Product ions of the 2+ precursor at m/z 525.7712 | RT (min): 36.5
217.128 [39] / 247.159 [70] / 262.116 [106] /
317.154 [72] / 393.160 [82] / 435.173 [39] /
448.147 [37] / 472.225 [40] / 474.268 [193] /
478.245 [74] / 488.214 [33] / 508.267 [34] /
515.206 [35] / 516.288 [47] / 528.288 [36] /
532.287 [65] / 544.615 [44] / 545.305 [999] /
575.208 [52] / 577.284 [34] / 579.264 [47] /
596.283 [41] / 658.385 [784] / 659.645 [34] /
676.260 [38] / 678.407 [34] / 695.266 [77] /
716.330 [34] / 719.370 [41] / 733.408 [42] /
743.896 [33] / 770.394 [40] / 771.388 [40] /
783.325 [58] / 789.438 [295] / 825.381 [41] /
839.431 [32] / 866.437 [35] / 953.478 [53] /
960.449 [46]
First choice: GGFMIAEVAR
Certainty: 80%
Other possibilities: none
Explained peaks:
217.128 [39] = ? / 247.159 [70] = ? / 262.116 [106] = b_3 /
317.154 [72] = ? / 393.160 [82] = b_4 / 435.173 [39] = ? /
448.147 [37] = ? / 472.225 [40] = ? / 474.268 [193] = y_4 /
478.245 [74] = ? / 488.214 [33] = ? / 508.267 [34] = ? /
515.206 [35] = ? / 516.288 [47] = ? / 528.288 [36] = y_5-17 /
532.287 [65] = ? / 544.615 [44] = ? / 545.305 [999] = y_5 /
575.208 [52] = ? / 577.284 [34] = b_6 / 579.264 [47] = ? /
596.283 [41] = ? / 658.385 [784] = y_6 / 659.645 [34] = ? /
676.260 [38] = ? / 678.407 [34] = ? / 695.266 [77] = ? /
716.330 [34] = ? / 719.370 [41] = ? / 733.408 [42] = ? /
743.896 [33] = ? / 770.394 [40] = ? / 771.388 [40] = ? /
783.325 [58] = ? / 789.438 [295] = y_7 / 825.381 [41] = ? /
839.431 [32] = ? / 866.437 [35] = ? / 953.478 [53] = ? /
960.449 [46] = ?

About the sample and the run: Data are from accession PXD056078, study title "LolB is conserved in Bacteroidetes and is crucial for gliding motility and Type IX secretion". The sample analysed here came from Flavobacterium johnsoniae. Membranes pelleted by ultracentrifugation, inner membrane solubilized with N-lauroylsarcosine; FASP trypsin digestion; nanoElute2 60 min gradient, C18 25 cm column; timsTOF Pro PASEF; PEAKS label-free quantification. The peptides result from digestion with trypsin. Acquisition instrument: timsTOF Pro.